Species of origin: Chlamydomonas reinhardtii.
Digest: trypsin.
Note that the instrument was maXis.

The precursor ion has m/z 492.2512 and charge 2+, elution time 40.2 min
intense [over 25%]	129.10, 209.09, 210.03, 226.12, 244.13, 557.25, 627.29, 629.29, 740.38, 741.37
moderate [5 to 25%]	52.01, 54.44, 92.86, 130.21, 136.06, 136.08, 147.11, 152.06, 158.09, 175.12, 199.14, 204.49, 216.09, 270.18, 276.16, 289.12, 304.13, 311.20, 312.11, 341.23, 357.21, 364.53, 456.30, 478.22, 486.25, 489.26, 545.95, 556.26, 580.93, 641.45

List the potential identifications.
DKLASYMR [probable]

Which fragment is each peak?
m/z 627.29: y5
m/z 740.38: y6
m/z 226.12: b2-18
m/z 244.13: b2
m/z 175.12: y1
m/z 136.08: imm(Y)
m/z 158.09: y1-17
m/z 556.26: y4
m/z 357.21: b3